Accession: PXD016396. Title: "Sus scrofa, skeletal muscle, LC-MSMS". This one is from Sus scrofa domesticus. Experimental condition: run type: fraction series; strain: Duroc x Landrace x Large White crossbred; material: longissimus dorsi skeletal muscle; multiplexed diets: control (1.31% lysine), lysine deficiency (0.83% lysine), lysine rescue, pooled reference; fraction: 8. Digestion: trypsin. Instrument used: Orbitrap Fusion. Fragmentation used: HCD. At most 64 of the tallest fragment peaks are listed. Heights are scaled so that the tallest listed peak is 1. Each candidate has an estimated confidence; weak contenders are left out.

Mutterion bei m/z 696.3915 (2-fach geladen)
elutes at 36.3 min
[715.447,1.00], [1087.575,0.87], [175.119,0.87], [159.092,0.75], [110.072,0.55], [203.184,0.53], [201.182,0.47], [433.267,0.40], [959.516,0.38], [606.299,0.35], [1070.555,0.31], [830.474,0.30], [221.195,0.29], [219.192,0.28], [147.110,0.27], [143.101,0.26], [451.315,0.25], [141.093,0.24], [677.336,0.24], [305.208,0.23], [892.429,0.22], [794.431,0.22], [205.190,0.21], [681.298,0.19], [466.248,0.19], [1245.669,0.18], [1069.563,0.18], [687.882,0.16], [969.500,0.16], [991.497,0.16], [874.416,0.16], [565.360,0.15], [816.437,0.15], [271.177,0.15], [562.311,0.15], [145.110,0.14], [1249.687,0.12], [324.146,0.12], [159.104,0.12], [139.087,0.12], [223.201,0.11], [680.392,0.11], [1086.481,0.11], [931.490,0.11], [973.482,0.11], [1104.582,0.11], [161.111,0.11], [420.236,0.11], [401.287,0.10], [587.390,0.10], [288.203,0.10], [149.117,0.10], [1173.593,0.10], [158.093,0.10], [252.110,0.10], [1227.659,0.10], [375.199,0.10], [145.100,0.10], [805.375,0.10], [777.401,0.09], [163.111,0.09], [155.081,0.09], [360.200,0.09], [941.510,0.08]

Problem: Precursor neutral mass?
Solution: By the relation M = (m/z − 1.00728) × 2, M is 1390.768 Da.

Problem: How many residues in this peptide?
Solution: A total of 10 residues.

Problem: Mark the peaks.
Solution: 158.09 -> y1-NH3; 175.12 -> y1; 271.18 -> y2-NH3; 288.20 -> y2; 401.29 -> y3; 433.27 -> b1; 562.31 -> b2; 587.39 -> y5; 677.34 -> b3; 687.88 -> precursor-NH3²⁺; 715.45 -> y7; 830.47 -> y8; 874.42 -> b6-H2O; 892.43 -> b6; 941.51 -> y9-H2O; 959.52 -> y9; 973.48 -> b7-H2O; 991.50 -> b7; 1104.58 -> b8

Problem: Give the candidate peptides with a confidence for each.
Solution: [+304.2054]-QEN[+0.9840]GASVILR
Chance of being right: 0.99
Could also be: none in contention